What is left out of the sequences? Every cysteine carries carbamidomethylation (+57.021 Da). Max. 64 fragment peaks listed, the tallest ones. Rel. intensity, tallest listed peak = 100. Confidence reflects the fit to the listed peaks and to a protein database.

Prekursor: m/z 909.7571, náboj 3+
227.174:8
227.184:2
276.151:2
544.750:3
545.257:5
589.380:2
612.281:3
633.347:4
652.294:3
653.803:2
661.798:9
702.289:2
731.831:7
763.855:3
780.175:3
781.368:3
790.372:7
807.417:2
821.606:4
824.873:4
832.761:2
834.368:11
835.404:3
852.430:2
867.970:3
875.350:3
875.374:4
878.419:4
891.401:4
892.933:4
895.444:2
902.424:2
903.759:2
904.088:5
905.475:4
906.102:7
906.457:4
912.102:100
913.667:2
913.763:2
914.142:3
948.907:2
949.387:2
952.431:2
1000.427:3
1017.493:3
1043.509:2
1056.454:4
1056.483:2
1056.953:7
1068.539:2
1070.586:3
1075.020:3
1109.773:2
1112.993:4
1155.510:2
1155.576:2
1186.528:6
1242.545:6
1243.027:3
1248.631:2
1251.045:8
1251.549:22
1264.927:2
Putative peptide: LIEFLNTFHTDRTDDEQFNDEK (90%)
Monoisotopic mass: 2726.2460 Da | Precursor error: +1.3 ppm | Share of listed intensity explained: 29% | Bond coverage: 9 of 21 | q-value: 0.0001 | Measured neutral mass: 2726.249 Da | Order taken from the database: N6-T7, H9-D14, D15-Q17, F18-D20, E21-K22
Ions assigned:
227.174: b2
276.151: y2
652.294: y5
834.368: y20^3
852.430: b14^2
875.374: y14^2
891.401: y7-H2O
903.759: precursor-H2O^3
904.088: precursor-NH3^3
948.907: y15^2
1056.454: y17^2
1056.953: y17^2 iso1
1112.993: y18^2
1186.528: y19^2
1242.545: y20-NH3^2
1251.045: y20^2
1251.549: y20^2 iso1

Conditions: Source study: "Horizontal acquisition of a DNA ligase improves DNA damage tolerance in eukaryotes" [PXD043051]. Sampled organism(s): Adineta vaga. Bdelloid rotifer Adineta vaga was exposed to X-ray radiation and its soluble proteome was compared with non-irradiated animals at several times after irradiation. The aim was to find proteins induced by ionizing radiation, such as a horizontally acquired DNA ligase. Sample conditions: material: whole animal soluble protein extract. The digesting enzyme was trypsin. Run on timsTOF Pro.